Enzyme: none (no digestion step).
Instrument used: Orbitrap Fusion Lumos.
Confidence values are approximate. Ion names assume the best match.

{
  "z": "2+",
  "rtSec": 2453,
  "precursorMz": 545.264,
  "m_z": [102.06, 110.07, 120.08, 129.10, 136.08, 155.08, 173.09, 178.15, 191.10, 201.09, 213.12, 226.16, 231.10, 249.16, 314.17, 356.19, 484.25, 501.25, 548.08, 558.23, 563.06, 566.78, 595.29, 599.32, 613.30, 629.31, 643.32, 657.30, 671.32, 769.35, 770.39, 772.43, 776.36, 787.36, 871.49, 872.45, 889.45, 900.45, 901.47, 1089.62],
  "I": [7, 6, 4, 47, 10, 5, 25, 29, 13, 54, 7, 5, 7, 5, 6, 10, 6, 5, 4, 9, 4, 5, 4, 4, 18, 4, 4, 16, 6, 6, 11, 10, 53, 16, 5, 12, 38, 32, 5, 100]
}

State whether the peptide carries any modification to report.
Nope.

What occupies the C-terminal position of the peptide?
Threonine, written T.

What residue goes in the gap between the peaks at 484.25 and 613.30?
The gap comes to 129.05. The residue that fits is glutamate (E), residue mass 129.04.

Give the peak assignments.
102.06 y1-H2O
110.07 imm H
136.08 imm Y
173.09 a2
201.09 b2
314.17 b3
356.19 y3
484.25 y4
558.23 int. YEQH
595.29 y5-H2O
613.30 y5
776.36 y6
889.45 y7

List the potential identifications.
* AEIYEQHVT: 99%

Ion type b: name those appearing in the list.
b2 and b3.

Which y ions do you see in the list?
y3, y4, y5, y6 and y7.

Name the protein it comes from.
E3 ubiquitin-protein ligase TRIM37 (TRIM37, O94972), residues 133 to 141.

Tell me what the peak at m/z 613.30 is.
The peak at m/z 613.30 comes from y5, that is, the last 5 residues (EQHVT), charge 1+.